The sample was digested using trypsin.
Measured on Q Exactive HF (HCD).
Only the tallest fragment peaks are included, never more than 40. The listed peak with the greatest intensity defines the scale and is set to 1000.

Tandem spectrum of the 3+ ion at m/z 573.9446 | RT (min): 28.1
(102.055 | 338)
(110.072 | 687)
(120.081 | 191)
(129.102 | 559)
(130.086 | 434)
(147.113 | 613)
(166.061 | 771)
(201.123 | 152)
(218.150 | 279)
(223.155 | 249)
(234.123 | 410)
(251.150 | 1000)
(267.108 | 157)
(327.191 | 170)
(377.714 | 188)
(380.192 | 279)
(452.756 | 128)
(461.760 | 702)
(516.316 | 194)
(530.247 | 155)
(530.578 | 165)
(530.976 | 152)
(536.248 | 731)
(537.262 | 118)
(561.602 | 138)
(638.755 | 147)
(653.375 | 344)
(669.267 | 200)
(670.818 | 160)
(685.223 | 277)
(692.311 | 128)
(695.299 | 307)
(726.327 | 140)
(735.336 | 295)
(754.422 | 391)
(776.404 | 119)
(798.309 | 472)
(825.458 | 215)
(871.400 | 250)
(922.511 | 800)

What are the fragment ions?
ion	m/z
y1	147.113
y2	218.150
y5	516.316
y6	653.375
y6(2+)	327.191
y7	754.422
y7(2+)	377.714
y8	825.458
y9	922.511
y9(2+)	461.760
y13(2+)	670.818
y14(2+)	735.336
y15(3+)	536.248
b2	251.150
b3	380.192
b6	669.267
b7	798.309
b13(2+)	695.299
y1-18	129.102
y1-17	130.086
y2-17	201.123
y9-18(2+)	452.756
y14-18(2+)	726.327
a2	223.155
int(HE)	267.108
imm(E)	102.055
imm(H)	110.072

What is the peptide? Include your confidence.
  IHEGCEEPATHNALAK - high